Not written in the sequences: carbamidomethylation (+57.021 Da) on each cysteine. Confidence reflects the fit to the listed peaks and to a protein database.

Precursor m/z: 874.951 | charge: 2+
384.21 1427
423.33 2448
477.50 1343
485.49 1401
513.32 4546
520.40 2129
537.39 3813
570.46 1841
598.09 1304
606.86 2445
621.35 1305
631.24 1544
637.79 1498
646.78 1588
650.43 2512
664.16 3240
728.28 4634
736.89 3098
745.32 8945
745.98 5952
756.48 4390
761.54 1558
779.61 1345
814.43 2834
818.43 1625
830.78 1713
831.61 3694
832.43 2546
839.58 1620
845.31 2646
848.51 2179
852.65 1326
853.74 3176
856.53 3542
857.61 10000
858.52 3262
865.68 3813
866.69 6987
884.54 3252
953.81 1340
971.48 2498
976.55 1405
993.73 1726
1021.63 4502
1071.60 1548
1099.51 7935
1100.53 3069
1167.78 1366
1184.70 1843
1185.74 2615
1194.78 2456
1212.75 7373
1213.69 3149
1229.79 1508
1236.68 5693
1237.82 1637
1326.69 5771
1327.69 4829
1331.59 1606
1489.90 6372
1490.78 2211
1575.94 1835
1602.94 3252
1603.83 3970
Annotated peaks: 423.33 is y3 +YLK, 537.39 is y4 +N, 650.43 is y5 +L, 865.68 is y7 +SQ, 993.73 is y8 +Q, 1236.68 is y11 +GGE, 384.21 is b3 +RNI, 513.32 is b4 +E, 570.46 is b5 +G, 756.48 is b7 +GE, 884.54 is b8 +Q, 971.48 is b9 +S, 1099.51 is b10 +Q, 1212.75 is b11 +L, 1326.69 is b12 +N, 664.16 is b12 2+, 1489.90 is b13 +Y, 1602.94 is b14 +L, 520.40 is y4-NH3, 761.54 is y6-NH3, 848.51 is y7-NH3, 976.55 is y8-NH3, 1575.94 is y14-NH3, 1194.78 is b11-H2O, 485.49 is a4, 1071.60 is a10, 1184.70 is a11, 1100.53 is b10 13C, 1213.69 is b11 13C, 1237.82 is y11 13C, 1327.69 is b12 13C, 1490.78 is b13 13C, 1603.83 is b14 13C
Ranked matches:
1. RNIEGGEQSQLNYLK, high
Molecular formula: C74H121N23O26
Matched intensity: 54%
Species: Bacillus subtilis
Neutral mass: 1747.887 Da
Order not shown by the fragments: R1-I3, G6-E7

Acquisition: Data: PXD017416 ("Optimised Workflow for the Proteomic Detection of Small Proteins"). organism=Bacillus subtilis subsp. subtilis str. 168. The sample: strain: 168 trp+; material: cells; extract: Lys-C digest; method: LTQ Orbitrap Elite, CID. Spectra were acquired by CID fragmentation. Fragment m/z values are accurate only to about 0.5.